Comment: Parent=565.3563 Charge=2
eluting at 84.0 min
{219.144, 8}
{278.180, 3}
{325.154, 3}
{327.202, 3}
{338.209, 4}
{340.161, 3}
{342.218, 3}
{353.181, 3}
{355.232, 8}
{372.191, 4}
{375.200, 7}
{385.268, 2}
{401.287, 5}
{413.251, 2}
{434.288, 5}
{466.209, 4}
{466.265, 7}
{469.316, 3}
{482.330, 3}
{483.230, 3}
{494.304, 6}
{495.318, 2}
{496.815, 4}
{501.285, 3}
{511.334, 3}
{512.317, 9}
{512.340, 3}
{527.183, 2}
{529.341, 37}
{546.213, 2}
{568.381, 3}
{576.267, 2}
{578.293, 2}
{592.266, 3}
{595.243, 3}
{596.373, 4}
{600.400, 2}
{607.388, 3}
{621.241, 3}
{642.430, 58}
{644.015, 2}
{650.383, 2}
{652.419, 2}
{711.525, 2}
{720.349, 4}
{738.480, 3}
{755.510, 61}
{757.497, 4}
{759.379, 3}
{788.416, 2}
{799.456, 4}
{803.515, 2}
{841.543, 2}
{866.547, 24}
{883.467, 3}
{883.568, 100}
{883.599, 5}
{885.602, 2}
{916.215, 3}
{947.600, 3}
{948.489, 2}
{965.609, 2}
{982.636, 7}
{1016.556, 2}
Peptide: FVQLIQLLR
Assignment confidence: secure
Chemical formula: C54H92N14O12
Calculated monoisotopic mass: 1128.7019 Da
Precursor mass error: -3.4 ppm
Intensity explained: 69%
Neutral mass: 1128.698 Da
Ion assignments:
{219.144, 8} = a2
{278.180, 3} = ?
{325.154, 3} = ?
{327.202, 3} = ?
{338.209, 4} = ?
{340.161, 3} = ?
{342.218, 3} = ?
{353.181, 3} = ?
{355.232, 8} = int(QLI)
{372.191, 4} = ?
{375.200, 7} = b3
{385.268, 2} = ?
{401.287, 5} = y3
{413.251, 2} = ?
{434.288, 5} = ?
{466.209, 4} = ?
{466.265, 7} = ?
{469.316, 3} = ?
{482.330, 3} = ?
{483.230, 3} = ?
{494.304, 6} = ?
{495.318, 2} = ?
{496.815, 4} = ?
{501.285, 3} = ?
{511.334, 3} = y4-H2O
{512.317, 9} = y4-NH3
{512.340, 3} = ?
{527.183, 2} = ?
{529.341, 37} = y4
{546.213, 2} = ?
{568.381, 3} = ?
{576.267, 2} = ?
{578.293, 2} = ?
{592.266, 3} = ?
{595.243, 3} = ?
{596.373, 4} = ?
{600.400, 2} = ?
{607.388, 3} = ?
{621.241, 3} = ?
{642.430, 58} = y5
{644.015, 2} = ?
{650.383, 2} = ?
{652.419, 2} = ?
{711.525, 2} = ?
{720.349, 4} = ?
{738.480, 3} = y6-NH3
{755.510, 61} = y6
{757.497, 4} = ?
{759.379, 3} = ?
{788.416, 2} = ?
{799.456, 4} = ?
{803.515, 2} = ?
{841.543, 2} = ?
{866.547, 24} = y7-NH3
{883.467, 3} = ?
{883.568, 100} = y7
{883.599, 5} = ?
{885.602, 2} = ?
{916.215, 3} = ?
{947.600, 3} = ?
{948.489, 2} = ?
{965.609, 2} = y8-NH3
{982.636, 7} = y8
{1016.556, 2} = ?

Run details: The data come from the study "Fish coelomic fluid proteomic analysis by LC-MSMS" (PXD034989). Protein cleavage by trypsin. The peptides were measured on timsTOF Pro.